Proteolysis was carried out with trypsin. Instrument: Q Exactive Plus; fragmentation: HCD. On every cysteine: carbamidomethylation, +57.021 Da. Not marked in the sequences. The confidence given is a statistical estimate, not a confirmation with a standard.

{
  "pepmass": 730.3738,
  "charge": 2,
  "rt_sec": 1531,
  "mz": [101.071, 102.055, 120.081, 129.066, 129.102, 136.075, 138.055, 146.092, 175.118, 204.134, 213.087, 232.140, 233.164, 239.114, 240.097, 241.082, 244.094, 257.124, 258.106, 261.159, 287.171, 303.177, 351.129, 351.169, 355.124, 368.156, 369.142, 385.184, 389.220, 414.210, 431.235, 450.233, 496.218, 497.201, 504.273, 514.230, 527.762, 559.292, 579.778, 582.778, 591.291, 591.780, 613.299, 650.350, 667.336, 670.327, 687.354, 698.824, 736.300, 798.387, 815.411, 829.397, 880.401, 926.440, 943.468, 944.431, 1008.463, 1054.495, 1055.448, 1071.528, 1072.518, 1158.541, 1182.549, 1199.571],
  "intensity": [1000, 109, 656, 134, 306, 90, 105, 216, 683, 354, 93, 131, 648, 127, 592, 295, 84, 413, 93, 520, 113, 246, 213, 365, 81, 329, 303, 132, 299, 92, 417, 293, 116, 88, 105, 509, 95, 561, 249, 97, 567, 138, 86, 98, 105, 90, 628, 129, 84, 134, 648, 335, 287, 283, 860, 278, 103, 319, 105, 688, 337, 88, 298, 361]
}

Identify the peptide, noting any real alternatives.
#1 FLQQQQQQQQR, probability 0.99

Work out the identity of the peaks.
101.071 is imm Q | 120.081 is imm F | 175.118 is y1+ | 233.164 is a2+ | 257.124 is internal-QQ | 261.159 is b2+ | 303.177 is y2+ | 385.184 is internal-QQQ | 389.220 is b3+ | 414.210 is y3-NH3+ | 431.235 is y3+ | 559.292 is y4+ | 591.780 is y9-NH3++ | 670.327 is y5-NH3+ | 687.354 is y5+ | 798.387 is y6-NH3+ | 815.411 is y6+ | 926.440 is y7-NH3+ | 943.468 is y7+ | 1054.495 is y8-NH3+ | 1071.528 is y8+ | 1182.549 is y9-NH3+

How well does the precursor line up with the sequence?
Calculated m/z 730.3737 implies an error of +0.2 ppm.

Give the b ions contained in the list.
b2 and b3.

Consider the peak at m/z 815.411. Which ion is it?
The peak at m/z 815.411 is y6+: the last 6 residues (QQQQQR), charge 1+.

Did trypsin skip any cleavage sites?
Missed cleavages: none.